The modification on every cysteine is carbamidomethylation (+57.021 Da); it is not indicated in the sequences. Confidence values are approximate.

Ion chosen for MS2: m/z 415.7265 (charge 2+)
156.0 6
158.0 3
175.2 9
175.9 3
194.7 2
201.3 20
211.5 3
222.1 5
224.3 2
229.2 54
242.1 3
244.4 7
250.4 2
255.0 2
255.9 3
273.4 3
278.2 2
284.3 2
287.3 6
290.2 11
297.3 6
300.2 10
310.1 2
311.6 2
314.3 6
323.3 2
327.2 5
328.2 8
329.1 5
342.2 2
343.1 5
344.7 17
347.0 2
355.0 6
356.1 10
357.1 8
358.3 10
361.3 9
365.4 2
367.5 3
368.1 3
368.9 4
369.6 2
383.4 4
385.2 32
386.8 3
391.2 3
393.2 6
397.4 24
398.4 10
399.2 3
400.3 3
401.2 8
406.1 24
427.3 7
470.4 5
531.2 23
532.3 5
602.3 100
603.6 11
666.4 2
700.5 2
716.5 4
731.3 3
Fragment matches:
m/z 175.2: y1
m/z 290.2: y2
m/z 361.3: y3
m/z 531.2: y5
m/z 602.3: y6
m/z 229.2: b2
m/z 300.2: b3
m/z 470.4: b5
m/z 400.3: y4-H2O
m/z 401.2: y4-NH3
m/z 385.2: a4
m/z 532.3: y5 isotope
Candidate sequences: {"VEALGADR": "98%"}
Modified residues: none
Chemical formula: C34H59N11O13
Precursor error: +10.9 ppm
Explained intensity: 48%
Bonds covered: 5 of 7
Source protein: 5-methyltetrahydropteroyltriglutamate--homocysteine S-methyltransferase (M408DRAFT_67761, A0A0C3AYI7)
Organism: Serendipita vermifera
Peptide ends: one end was not made by the enzyme
Order not fixed by the main ion series: V1-E2, L4-G5

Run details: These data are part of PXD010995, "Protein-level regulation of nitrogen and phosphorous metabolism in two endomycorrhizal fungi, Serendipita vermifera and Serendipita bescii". The sample under study is from Serendipita vermifera MAFF 305830. Experimental condition: method: 2D LC-MS/MS, LTQ Orbitrap. Enzyme: trypsin. Low-resolution MS/MS; allow 0.5 m/z on fragment masses.